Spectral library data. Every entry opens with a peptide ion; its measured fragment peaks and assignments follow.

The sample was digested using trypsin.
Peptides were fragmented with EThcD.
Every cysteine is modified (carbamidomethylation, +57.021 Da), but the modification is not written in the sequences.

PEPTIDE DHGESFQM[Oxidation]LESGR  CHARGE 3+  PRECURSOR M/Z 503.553
147.0761	19	?
148.5090	18	?
178.3168	100	?
185.1281	14	?
281.0508	22	?
299.0611	65	?
390.1976	10	?
401.1621	10	b7++
415.0355	12	?
448.2146	18	y4
451.7437	18	?
474.6784	11	b8++
486.2555	10	?
486.8787	10	?
494.2639	10	?
497.5703	10	?
498.2127	12	?
519.2394	12	?
531.2200	14	b9++
545.2783	10	z5
561.2975	15	y5
596.2439	10	?
615.2990	11	?
686.3346	12	?
689.2996	16	z12++
689.8048	16	z12++ iso1
692.3150	11	z6
708.3329	17	y6
818.3430	15	c7
820.4046	24	?
858.4230	10	?
875.4448	22	?
988.5031	12	?
1005.4058	11	?
1005.5353	20	?
1006.1634	10	?
1006.4067	12	?
1207.5012	15	c10
1351.5547	26	c12
1450.6061	10	?
Chance of being right: 0.99